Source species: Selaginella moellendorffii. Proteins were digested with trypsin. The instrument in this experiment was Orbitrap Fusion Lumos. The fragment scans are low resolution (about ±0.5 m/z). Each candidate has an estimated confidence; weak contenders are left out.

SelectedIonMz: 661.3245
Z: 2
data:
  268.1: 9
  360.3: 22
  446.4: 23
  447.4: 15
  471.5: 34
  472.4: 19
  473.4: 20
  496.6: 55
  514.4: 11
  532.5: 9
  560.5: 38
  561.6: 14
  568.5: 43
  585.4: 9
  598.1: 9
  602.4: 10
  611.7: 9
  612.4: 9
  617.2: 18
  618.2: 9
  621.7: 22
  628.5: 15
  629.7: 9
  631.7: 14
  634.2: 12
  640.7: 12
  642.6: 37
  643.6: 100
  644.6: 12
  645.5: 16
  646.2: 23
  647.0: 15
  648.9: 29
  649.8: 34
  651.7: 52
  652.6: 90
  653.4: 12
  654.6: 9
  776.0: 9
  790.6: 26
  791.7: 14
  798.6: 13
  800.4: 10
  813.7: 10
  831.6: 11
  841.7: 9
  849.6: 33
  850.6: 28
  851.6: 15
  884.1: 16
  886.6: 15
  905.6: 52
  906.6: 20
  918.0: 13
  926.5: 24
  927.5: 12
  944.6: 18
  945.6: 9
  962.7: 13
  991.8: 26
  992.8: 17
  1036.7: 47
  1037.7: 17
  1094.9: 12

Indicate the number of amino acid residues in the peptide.
Length: 12 residues.

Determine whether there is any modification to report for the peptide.
None to report.

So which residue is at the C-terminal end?
The residue is arginine (R).

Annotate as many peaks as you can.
{"y3+ +GQR": 360.3, "y4+ +L": 473.4, "y5+ +S": 560.5, "y7+ +ET": 790.6, "y8+ +D": 905.6, "y9+ +M": 1036.7, "y10++ +V": 568.5, "b5+": 532.5, "b8+ +ETS": 849.6, "b9+ +L": 962.7, "b5-H2O+": 514.4, "b9-H2O+": 944.6, "precursor-H2O++": 652.6, "y5+ isotope": 561.6, "y7+ isotope": 791.7, "y8+ isotope": 906.6, "b9-H2O+ isotope": 945.6, "y9+ isotope": 1037.7}

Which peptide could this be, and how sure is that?
VSVMDETSLGQR (prob. 99%)

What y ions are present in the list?
y3, y4, y5, y7, y8, y9 and y10.

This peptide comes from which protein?
Activator of Hsp90 ATPase AHSA1-like N-terminal domain-containing protein (SELMODRAFT_177496, D8S738), residues 128 to 139; it is shared, with other genes numbering 1.

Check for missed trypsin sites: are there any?
Count: 0.